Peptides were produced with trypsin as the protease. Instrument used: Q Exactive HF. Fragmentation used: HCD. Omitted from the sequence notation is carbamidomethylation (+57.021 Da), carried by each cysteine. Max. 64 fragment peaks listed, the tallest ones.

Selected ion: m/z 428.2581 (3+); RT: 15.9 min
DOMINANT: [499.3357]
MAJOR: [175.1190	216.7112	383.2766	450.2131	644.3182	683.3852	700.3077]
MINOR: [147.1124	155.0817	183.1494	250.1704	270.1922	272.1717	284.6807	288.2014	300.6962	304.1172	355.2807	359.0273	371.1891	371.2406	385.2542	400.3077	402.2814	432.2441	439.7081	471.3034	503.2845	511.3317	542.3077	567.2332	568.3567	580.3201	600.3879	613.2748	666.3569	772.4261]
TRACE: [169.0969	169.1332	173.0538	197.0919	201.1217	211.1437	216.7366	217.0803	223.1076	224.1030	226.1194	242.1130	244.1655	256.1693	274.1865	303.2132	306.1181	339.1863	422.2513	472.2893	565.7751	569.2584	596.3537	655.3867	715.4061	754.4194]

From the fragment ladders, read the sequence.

A neutral mass of 1281.752 Da follows from the precursor at m/z 428.2581 with charge 3+.

y ladder, starting at 19.018 for water plus a proton, read from the C-terminus:
y1 147.1124: +128.0946 = K
y2 303.2132: +156.1008 = R
y3 402.2814: +99.0682 = V
y4 499.3357: +97.0543 = P
y5 600.3879: +101.0522 = T
y6 715.4061: +115.0182 = D
y7 772.4261: +57.0200 = G
Final y -> MH+: 510.33 = a gap that this step does not resolve

b series (read from the N-terminus; start 1.007, a proton):
b2 270.1922: +269.1849 = tentatively L/I + R, order unknown
b3 383.2766: +113.0844 = L/I
b4 511.3317: +128.0551 = Q
b5 568.3567: +57.0250 = G
b6 683.3852: +115.0285 = D

Partial sequence: <gap 269.1849>LQGDTPVRK. L = Leu or Ile.

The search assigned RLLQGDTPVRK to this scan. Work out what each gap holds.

RL accounts for the 269.1849 gap (calc. 269.185).
The peptide's calculated mass is 1281.752 Da.

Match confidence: 99%
Assignments: 147.11 y1, 173.05 int GD, 217.08 int DT, 250.17 y4^2, 256.17 b4^2, 270.19 b2, 284.68 b5^2, 300.70 y5^2, 303.21 y2, 355.28 a3, 383.28 b3, 385.25 y3-NH3, 402.28 y3, 422.25 precursor-H2O^3, 432.24 b8-H2O^2, 499.34 y4, 511.33 b4, 568.36 b5, 600.39 y5, 655.39 a6, 666.36 b6-NH3, 683.39 b6, 715.41 y6, 754.42 y7-H2O, 772.43 y7
Probable co-eluting peptide: GPSYGMSR [z=2] - 155.08 b2, 175.12 y1, 242.11 b3, 450.21 y4, 613.27 y5, 700.31 y6